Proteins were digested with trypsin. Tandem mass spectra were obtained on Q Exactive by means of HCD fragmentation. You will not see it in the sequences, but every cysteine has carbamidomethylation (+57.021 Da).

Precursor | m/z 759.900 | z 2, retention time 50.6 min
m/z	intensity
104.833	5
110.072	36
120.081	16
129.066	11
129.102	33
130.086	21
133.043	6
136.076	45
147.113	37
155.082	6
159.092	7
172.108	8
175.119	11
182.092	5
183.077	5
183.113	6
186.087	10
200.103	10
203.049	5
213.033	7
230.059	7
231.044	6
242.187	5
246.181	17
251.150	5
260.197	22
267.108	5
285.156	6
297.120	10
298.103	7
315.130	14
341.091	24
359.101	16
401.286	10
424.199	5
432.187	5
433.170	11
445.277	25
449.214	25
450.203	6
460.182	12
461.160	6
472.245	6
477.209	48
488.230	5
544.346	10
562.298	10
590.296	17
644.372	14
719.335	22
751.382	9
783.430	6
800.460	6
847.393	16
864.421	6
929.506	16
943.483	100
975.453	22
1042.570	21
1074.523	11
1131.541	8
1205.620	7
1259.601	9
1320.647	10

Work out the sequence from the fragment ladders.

The neutral mass of the precursor (m/z 759.900, 2+) is 1517.785 Da.

We read the y series from the C-terminus, starting from water plus a proton (19.018):
y1 147.113: +128.095 = K
y2 260.197: +113.084 = L/I
y4 445.277: +185.080 = a gap (could be A + N, or G + Q, in either order)
y5 544.346: +99.069 = V
y7 800.460: +256.114 = tentatively Q + Q
y8 929.506: +129.046 = E
The whole peptide (MH+) lies 589.29 above the last y ion, matching unidentified residues

Start at 1.007 (a proton) and follow the b series from the N-terminus:
b 477.209: +476.202 = unidentified residues
b 590.296: +113.087 = L/I
b 719.335: +129.039 = E
b 847.393: +128.058 = Q
b 975.453: +128.060 = Q
b 1074.523: +99.070 = V
b 1131.541: +57.018 = G
b 1259.601: +128.060 = Q
Delta mass, final b ion to full peptide (MH+ minus water): 241.18 = a gap (could be K + L/I, in either order)

Reading, N- to C-terminus: {476.202}LEQQVGQLK (unresolved stretches are given as masses). Leu and Ile weigh the same, so both are written L.

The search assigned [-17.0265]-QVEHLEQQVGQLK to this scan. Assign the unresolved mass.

476.202 Da is [-17.0265]-QVEH, whose residues add up to 476.202.
Its calculated mass is 1517.784 Da, and the precursor gives 1517.785.

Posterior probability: 99%
Interpreted peaks:
H immonium	110.072
y1-H2O	129.102
y1-NH3	130.086
y1	147.113
a2	183.113
internal-GQ	186.087
y2-H2O	242.187
internal-HL	251.150
y2	260.197
internal-EH	267.108
internal-QVG	285.156
b7++	424.199
y4	445.277
a4	449.214
b4-NH3	460.182
b4	477.209
b8++	488.230
y5	544.346
a5	562.298
b5	590.296
b6	719.335
precursor-NH3++	751.382
y7-NH3	783.430
y7	800.460
b7	847.393
y8	929.506
b8	975.453
b9	1074.523
b10	1131.541
b11	1259.601